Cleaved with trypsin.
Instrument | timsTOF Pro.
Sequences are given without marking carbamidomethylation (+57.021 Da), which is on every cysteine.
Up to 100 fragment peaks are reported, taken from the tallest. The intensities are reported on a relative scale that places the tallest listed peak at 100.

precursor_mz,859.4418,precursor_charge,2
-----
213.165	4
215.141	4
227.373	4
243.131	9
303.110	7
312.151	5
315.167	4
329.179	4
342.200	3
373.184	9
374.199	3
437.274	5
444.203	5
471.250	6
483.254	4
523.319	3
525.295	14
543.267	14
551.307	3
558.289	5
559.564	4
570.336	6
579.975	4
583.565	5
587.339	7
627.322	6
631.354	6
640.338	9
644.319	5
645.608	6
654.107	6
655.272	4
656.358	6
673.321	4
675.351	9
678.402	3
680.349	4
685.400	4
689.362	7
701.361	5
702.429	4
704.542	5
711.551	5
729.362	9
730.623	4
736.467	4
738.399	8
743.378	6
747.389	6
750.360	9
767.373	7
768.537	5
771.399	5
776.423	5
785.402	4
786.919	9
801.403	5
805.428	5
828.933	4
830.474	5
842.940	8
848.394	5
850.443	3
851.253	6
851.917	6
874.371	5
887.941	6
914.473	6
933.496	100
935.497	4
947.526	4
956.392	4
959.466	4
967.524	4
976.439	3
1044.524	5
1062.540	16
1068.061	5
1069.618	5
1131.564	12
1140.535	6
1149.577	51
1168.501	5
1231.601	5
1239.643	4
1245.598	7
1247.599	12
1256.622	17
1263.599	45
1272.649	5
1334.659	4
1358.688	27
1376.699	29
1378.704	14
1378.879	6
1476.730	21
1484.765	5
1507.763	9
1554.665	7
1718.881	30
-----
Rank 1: ELVLNSEPFQVLDSK (prob. 0.99)
Modifications: none | Formula: C77H124N18O26 | Backbone bonds with an ion: 8 of 14 | Residues the ladder does not order: E1-L2, P8-V11, L12-D13, S14-K15
Peaks accounted for:
933.50 → y8
1149.58 → y10
1263.60 → y11
1376.70 → y12
1358.69 → y12-H2O
1256.62 → b11
1062.54 → y9
1131.56 → y10-H2O
373.18 → int(PFQ)
243.13 → b2
738.40 → y13++
1245.60 → y11-H2O
656.36 → b6
1140.54 → b10-NH3
444.20 → int(LNSE)
1044.52 → y9-H2O
1484.77 → b13
437.27 → b4-H2O
785.40 → b7
215.14 → a2
1239.64 → b11-NH3
680.35 → y12-NH3++
315.17 → int(LNS)
551.31 → b5-H2O
342.20 → b3
850.44 → precursor-H2O++